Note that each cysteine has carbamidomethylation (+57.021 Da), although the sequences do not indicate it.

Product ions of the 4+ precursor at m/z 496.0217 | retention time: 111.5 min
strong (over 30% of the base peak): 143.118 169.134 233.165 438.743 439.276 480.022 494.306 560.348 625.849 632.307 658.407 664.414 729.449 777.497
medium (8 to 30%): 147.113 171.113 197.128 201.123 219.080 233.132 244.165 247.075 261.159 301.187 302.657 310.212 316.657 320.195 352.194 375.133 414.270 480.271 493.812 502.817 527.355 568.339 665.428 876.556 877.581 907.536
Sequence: M(+15.99)IKNEVDMQVLHLLGPK [confident]
PTMs: oxidation on M1; Molecular formula: C87H149N23O25S2; Theoretical neutral mass: 1980.0536 Da; Mass error: +2.0 ppm; From protein: Glutamine--tRNA ligase (QARS1, P47897); Position in protein: 164-180; Protein's organism: Homo sapiens; Precursor neutral mass: 1980.058 Da
Ions assigned: 625.849 (y11++), 632.307 (b5), 777.497 (y7), 143.118 (int(LG-CO)), 664.414 (y6), 494.306 (y9-NH3++), 480.022 (p-CH4SO++++), 568.339 (y10++), 197.128 (b2-CH4SO), 375.133 (int(DMQ)), 219.080 (int(DM-CO)), 480.271 (p-CH4SO++++ 13C), 301.187 (y3), 527.355 (y5), 233.132 (a2), 502.817 (y9++), 316.657 (b5++), 147.113 (y1), 414.270 (y4), 171.113 (int(LG)), 244.165 (y2), 247.075 (int(DM))

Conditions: The sample was taken from Homo sapiens. Recorded for this sample: material: glioblastoma cell line cells. Fragmentation used: HCD.